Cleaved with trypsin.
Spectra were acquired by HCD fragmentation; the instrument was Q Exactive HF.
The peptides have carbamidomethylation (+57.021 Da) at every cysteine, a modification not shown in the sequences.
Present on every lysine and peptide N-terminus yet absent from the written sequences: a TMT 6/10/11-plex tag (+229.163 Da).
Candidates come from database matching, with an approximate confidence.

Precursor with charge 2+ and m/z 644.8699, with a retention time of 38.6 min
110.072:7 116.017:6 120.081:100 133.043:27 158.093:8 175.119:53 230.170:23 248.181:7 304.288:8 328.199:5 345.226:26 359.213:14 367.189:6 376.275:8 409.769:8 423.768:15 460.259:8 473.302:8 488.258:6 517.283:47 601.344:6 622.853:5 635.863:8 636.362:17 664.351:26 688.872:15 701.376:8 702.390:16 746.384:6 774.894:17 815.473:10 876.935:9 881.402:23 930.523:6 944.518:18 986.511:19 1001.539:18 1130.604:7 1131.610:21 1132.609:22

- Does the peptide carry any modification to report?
  No.

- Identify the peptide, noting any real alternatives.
  #1 EELTLEGIR (confidence 0.99)

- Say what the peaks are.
  158.093: y1-NH3
175.119: y1
230.170: intact tag
328.199: y3-NH3
345.226: y3
359.213: b1
460.259: a2
488.258: b2
601.344: b3
635.863: precursor-H2O++
636.362: precursor-NH3++
702.390: b4
815.473: b5
930.523: y8
944.518: b6
1001.539: b7